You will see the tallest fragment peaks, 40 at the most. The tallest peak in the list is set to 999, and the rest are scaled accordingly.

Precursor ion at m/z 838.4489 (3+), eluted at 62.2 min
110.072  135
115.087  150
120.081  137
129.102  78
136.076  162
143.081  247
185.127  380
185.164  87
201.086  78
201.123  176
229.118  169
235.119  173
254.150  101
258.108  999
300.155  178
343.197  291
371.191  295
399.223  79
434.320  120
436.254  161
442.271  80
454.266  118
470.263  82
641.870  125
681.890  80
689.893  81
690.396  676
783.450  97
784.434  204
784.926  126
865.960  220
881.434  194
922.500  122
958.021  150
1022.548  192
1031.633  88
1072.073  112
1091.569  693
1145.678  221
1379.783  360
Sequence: AADLVEALYGMPHNNQEIILK(+8.01)R(+10.01) [near certain]
Mods: a heavy SILAC label on K21 and a heavy SILAC label on R22
Formula: C98[13C]12H179N25[15N]6O33S
Bond coverage: 14 of 21
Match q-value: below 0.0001
Precursor neutral mass: 2512.325 Da
Fragment annotation:
m/z 110.072: immonium H
m/z 115.087: a2
m/z 136.076: immonium Y
m/z 143.081: b2
m/z 185.127: y1
m/z 201.086: internal-EA
m/z 201.123: internal-DL-CO
m/z 229.118: internal-DL
m/z 235.119: internal-PH
m/z 258.108: b3
m/z 300.155: internal-ADL
m/z 343.197: a4
m/z 371.191: b4
m/z 399.223: internal-ADLV
m/z 434.320: y3
m/z 470.263: b5
m/z 641.870: y10^2
m/z 681.890: y11-NH3^2
m/z 690.396: y11^2
m/z 784.434: y13^2
m/z 865.960: y14^2
m/z 922.500: y15^2
m/z 958.021: y16^2
m/z 1022.548: y17^2
m/z 1031.633: y8
m/z 1072.073: y18^2
m/z 1145.678: y9
m/z 1379.783: y11

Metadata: The sample was sourced from Homo sapiens. Conditions of this sample: strain: HEK293T; material: nuclear extract pull-down; extract: mononucleosome pull-down, in-gel digest; bait: H2AK119ub1 mononucleosome and unmodified H2A mononucleosome mixed. Proteolysis: trypsin. Instrument: Q Exactive, HCD.